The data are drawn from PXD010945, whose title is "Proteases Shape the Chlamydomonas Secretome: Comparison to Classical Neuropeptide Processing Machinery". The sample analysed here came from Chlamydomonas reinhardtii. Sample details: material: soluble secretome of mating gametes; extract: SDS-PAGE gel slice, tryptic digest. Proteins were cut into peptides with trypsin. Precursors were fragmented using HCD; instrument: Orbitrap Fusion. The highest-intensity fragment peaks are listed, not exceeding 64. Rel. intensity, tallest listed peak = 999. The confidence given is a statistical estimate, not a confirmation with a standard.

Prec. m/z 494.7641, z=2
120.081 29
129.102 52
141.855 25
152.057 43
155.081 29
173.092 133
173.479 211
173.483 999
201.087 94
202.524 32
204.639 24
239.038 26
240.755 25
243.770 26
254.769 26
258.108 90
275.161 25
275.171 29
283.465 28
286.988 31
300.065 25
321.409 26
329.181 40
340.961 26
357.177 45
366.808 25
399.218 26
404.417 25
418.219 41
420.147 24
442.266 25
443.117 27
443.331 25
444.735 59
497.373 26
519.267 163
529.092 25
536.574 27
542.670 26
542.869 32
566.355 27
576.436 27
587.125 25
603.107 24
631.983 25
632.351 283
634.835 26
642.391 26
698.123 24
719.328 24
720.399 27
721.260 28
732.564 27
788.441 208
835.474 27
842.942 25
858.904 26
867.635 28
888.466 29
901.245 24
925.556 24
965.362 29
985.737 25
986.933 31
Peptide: AEGVITGWR
Estimated confidence: confident
Modified residues: none
Precursor error: -0.1 ppm
Explained intensity: 29%
From protein: Nudix hydrolase domain-containing protein (CHLRE_13g582201v5, A0A2K3D0H1)
Location: 88-96
Protein's organism: Chlamydomonas reinhardtii
Stretches of unproven order: A1-E2, G7-R9
Annotated peaks: 173.092 [a2] | 201.087 [b2] | 258.108 [b3] | 329.181 [a4] | 357.177 [b4] | 418.219 [y3] | 519.267 [y4] | 632.351 [y5] | 788.441 [y7]